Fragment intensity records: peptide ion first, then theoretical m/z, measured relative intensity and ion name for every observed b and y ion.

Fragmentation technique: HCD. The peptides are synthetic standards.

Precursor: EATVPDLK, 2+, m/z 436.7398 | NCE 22
147.113, 1 <y1> / 201.087, 4 <b2> / 236.642, 1 <y4 2+> /
260.197, 14 <y2> / 286.176, 1 <y5 2+> / 302.135, 1 <b3> /
336.700, 2 <y6 2+> / 372.219, 1 <y7 2+> / 375.224, 2 <y3> /
401.203, 1 <b4> / 472.277, 100 <y4> / 571.345, 5 <y5> /
613.283, 1 <b6> / 672.393, 10 <y6> / 743.430, 1 <y7>

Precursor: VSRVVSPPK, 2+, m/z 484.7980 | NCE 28
147.113, 3 <y1> / 187.108, 2 <b2> / 244.166, 21 <y2> /
314.692, 6 <b6 2+> / 341.218, 55 <y3> / 343.209, 3 <b3> /
363.219, 32 <b7 2+> / 411.745, 9 <b8 2+> / 428.250, 11 <y4> /
435.264, 4 <y8 2+> / 442.277, 3 <b4> / 541.346, 17 <b5> /
628.378, 100 <b6> / 725.430, 5 <b7> / 782.488, 1 <y7> /
869.520, 2 <y8>

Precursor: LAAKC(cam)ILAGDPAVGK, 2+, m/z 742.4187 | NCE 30
147.113, 7 <y1> / 185.128, 11 <b2> / 204.134, 31 <y2> /
256.166, 5 <b3> / 303.203, 16 <y3> / 374.240, 1 <y4> /
384.261, 9 <b4> / 471.293, 100 <y5> / 507.276, 4 <b10 2+> /
544.291, 21 <b5> / 555.802, 5 <b11 2+> / 591.321, 3 <b12 2+> /
614.840, 18 <y12 2+> / 640.855, 1 <b13 2+> / 643.341, 23 <y7> /
650.358, 16 <y13 2+> / 657.375, 23 <b6> / 685.877, 6 <y14 2+> /
714.378, 32 <y8> / 770.459, 16 <b7> / 827.462, 34 <y9> /
841.496, 14 <b8> / 940.546, 22 <y10> / 1013.545, 35 <b10> /
1100.577, 38 <y11> / 1181.635, 8 <b12> / 1228.672, 4 <y12> /
1280.703, 8 <b13> / 1299.709, 1 <y13> / 1337.725, 1 <b14>

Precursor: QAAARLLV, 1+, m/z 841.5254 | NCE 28
200.103, 16 <b2> / 271.140, 15 <b3> / 342.177, 14 <b4> /
498.278, 83 <b5> / 571.393, 13 <y5> / 611.362, 36 <b6> /
724.446, 100 <b7>

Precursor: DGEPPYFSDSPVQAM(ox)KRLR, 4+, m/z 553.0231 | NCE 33
173.056, 26 <b2> / 175.119, 16 <y1> / 288.203, 4 <y2> /
302.098, 24 <b3> / 372.222, 33 <y9 3+> / 395.739, 7 <y6 2+> /
399.151, 4 <b4> / 401.233, 8 <y10 3+> / 459.769, 41 <y7 2+> /
496.204, 6 <b5> / 509.303, 22 <y8 2+> / 517.608, 2 <y13 3+> /
557.829, 51 <y9 2+> / 601.345, 40 <y10 2+> / 604.314, 22 <y15 3+> /
636.665, 100 <y16 3+> / 658.859, 19 <y11 2+> / 702.375, 40 <y12 2+> /
775.909, 27 <y13 2+> / 857.441, 12 <y14 2+> / 905.967, 11 <y15 2+>